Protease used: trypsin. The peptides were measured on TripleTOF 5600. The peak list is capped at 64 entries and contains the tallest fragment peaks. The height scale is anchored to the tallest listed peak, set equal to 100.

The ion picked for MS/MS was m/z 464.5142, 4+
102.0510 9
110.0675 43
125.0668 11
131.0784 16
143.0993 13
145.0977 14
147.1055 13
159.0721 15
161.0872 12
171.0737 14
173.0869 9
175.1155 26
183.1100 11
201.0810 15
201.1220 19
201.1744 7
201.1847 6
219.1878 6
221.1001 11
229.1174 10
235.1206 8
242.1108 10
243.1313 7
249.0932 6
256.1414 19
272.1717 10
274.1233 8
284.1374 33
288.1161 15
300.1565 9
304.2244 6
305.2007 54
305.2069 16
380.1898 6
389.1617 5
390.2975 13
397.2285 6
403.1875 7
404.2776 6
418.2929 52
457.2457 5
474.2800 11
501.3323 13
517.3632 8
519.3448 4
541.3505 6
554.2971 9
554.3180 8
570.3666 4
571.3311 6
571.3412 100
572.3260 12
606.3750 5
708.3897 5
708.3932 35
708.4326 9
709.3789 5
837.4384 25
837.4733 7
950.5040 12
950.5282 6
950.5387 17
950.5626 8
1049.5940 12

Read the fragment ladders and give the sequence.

With a charge of 4+, the precursor at m/z 464.5142 amounts to 1854.028 Da as a neutral molecule.

Reading from the C-terminal end, the y series starts at water plus a proton (19.018):
y1 175.1155: +156.0977 = R
y3 474.2800: +299.1645 = possibly L/I + W
y4 571.3311: +97.0511 = P
y5 708.3932: +137.0621 = H
y6 837.4384: +129.0452 = E
y7 950.5282: +113.0898 = L/I
y8 1049.5940: +99.0658 = V
Step from the last y ion to MH+: 805.44 = a gap that this step does not resolve

b-ion ladder, read starting at the N-terminus, from a single proton (1.007):
b1 418.2929: +417.2856 = L/I with the terminal +304.21
b2 519.3448: +101.0519 = T
b3 606.3750: +87.0302 = S

Between the cleavages of b 606.3750 and y 1049.5940, by the precursor mass: 200.07 = possibly A + E

Combined: (+304.21)-LTS<200.07>VLEHP<299.1645>R. These steps give only the mass of each gap. Leu and Ile weigh the same, so both are written L.

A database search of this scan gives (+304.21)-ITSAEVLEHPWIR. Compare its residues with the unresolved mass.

200.07 = AE (calculated 200.080)
299.1645 = WI (calculated 299.163)
Its calculated mass is 1854.031 Da, and the precursor gives 1854.028.

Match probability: 99%
Labelled peaks: y1 (175.1155), internal SAE (288.1161), internal AEV (300.1565), internal LEH (380.1898), a1 (390.2975), b1 (418.2929), y3 (474.2800), b2-H2O (501.3323), b2 (519.3448), y4-NH3 (554.3180), y4 (571.3311), b3 (606.3750), y5 (708.3932), y6 (837.4384), y7 (950.5282), y8 (1049.5940)